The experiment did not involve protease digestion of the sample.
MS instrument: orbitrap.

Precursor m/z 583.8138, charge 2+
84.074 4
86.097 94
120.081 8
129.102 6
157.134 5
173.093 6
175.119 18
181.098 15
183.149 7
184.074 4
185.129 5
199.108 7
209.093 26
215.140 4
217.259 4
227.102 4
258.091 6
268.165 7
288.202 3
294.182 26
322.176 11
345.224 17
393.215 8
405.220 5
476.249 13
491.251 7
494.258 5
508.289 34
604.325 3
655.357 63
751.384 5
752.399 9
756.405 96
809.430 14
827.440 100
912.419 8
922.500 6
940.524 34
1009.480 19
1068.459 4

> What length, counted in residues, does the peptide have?
10 amino acid residues.

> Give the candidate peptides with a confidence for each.
* EPIATFYGLR: 99%

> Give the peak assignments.
86.097 [imm(L/I)], 120.081 [imm(F)], 157.134 [int(IA-CO)], 173.093 [int(AT)], 175.119 [y1], 185.129 [int(IA)], 199.108 [a2], 209.093 [b2-H2O], 227.102 [b2], 288.202 [y2], 322.176 [b3-H2O], 345.224 [y3], 393.215 [b4-H2O], 405.220 [y7-H2O++], 494.258 [b5-H2O], 508.289 [y4], 655.357 [y5], 756.405 [y6], 809.430 [y7-H2O], 827.440 [y7], 940.524 [y8]